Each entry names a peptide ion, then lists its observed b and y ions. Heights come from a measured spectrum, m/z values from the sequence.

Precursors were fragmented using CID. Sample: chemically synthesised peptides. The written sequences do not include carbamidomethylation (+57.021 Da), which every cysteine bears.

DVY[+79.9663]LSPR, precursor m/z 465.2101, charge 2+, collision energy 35
(175.119) 2 y1
(215.103) 19 b2
(272.172) 14 y2
(359.204) 26 y3
(407.697) 5 y6 2+
(458.132) 27 b3
(472.288) 33 y4
(571.216) 10 b4
(658.248) 10 b5
(715.317) 100 y5
(755.301) 1 b6

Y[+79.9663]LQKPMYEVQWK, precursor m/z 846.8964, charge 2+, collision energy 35
(333.192) 8 y2
(357.121) 23 b2
(461.251) 4 y3
(485.180) 14 b3
(540.763) 1 y8 2+
(560.319) 10 y4
(604.810) 3 y9 2+
(613.275) 2 b4
(668.840) 2 y10 2+
(689.362) 8 y5
(725.382) 2 y11 2+
(773.844) 4 b11 2+
(852.425) 2 y6
(983.466) 3 y7
(1004.431) 6 b7
(1080.518) 100 y8
(1133.474) 11 b8
(1208.613) 17 y9
(1232.542) 10 b9
(1360.601) 16 b10
(1546.680) 4 b11

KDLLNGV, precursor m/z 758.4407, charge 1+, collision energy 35
(244.129) 34 b2
(289.151) 9 y3
(357.213) 51 b3
(402.235) 11 y4
(470.297) 97 b4
(515.319) 34 y5
(584.340) 55 b5
(630.346) 18 y6
(641.362) 100 b6

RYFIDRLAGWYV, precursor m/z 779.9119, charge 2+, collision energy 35
(281.150) 4 y2
(426.230) 7 b6 2+
(467.240) 4 b3
(482.772) 2 b7 2+
(518.290) 5 b8 2+
(546.801) 6 b9 2+
(580.324) 6 b4
(639.841) 6 b10 2+
(695.351) 86 b5
(721.372) 30 b11 2+
(851.452) 2 b6
(864.473) 100 y7
(979.500) 6 y8
(1092.595) 4 b9
(1239.652) 7 y10
(1402.715) 13 y11